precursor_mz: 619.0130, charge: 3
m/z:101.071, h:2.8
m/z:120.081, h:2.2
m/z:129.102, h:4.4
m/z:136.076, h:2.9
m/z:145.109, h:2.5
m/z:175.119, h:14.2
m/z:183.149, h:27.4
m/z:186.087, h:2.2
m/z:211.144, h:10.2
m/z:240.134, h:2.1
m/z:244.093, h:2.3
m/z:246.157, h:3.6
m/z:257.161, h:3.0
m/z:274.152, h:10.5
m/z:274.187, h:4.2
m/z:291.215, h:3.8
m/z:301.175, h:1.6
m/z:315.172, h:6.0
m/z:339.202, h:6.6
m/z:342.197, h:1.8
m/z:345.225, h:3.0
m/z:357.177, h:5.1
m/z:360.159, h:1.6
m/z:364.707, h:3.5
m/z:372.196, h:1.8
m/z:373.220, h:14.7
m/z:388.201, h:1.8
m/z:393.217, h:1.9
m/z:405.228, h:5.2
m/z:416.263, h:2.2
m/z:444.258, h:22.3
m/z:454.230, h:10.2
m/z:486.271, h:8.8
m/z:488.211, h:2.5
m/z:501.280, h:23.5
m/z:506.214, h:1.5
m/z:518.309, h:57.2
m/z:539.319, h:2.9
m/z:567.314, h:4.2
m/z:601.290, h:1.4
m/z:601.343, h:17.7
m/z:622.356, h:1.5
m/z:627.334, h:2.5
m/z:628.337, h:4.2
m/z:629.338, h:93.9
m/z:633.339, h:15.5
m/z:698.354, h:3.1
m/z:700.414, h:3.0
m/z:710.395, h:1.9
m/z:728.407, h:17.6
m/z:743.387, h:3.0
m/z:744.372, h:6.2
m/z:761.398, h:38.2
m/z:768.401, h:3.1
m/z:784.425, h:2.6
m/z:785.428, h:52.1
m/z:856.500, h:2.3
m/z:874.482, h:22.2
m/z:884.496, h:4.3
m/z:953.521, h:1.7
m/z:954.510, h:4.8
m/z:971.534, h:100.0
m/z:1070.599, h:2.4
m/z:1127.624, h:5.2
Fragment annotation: 101.071 -> immonium Q | 145.109 -> tag ion | 175.119 -> y1 | 183.149 -> PL-CO internal | 186.087 -> GQ internal | 211.144 -> PL internal | 244.093 -> QD internal | 246.157 -> a1 | 257.161 -> y2-NH3 | 274.152 -> b1 | 274.187 -> y2 | 339.202 -> PLQ internal | 345.225 -> a2 | 357.177 -> LQD internal | 360.159 -> DLM internal | 372.196 -> y6-H2O 2+ | 373.220 -> b2 | 388.201 -> y3-NH3 | 405.228 -> y3 | 416.263 -> a3 | 444.258 -> b3 | 454.230 -> PLQD internal | 486.271 -> y8 2+ | 501.280 -> b4 | 518.309 -> y4 | 567.314 -> PLQDL internal | 601.343 -> a5 | 629.338 -> b5 | 633.339 -> y5 | 698.354 -> PLQDLM internal | 700.414 -> a6 | 710.395 -> b6-H2O | 728.407 -> b6 | 743.387 -> y6-H2O | 744.372 -> y6-NH3 | 761.398 -> y6 | 768.401 -> b7-NH3 | 785.428 -> b7 | 856.500 -> a8 | 874.482 -> y7 | 884.496 -> b8 | 953.521 -> y8-H2O | 954.510 -> y8-NH3 | 971.534 -> y8 | 1070.599 -> y9 | 1127.624 -> y10
Proposed sequence: [iTRAQ4plex]-EVAGQVGVPLQDLMVR
Est. probability: 99%
Theoretical neutral mass: 1854.0155 Da | Backbone bonds with an ion: 15 of 15 | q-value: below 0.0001 | Order not shown by the fragments: none

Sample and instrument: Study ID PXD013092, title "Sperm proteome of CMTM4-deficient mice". Sample from Mus musculus. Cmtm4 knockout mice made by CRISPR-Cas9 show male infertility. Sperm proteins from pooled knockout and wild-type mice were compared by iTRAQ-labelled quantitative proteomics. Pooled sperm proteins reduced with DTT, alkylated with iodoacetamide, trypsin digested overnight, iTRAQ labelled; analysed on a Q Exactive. Conditions of this sample: material: sperm; itraq mix: Cmtm4 knockout and wild type. The proteins were cleaved with trypsin. These spectra were measured on Q Exactive.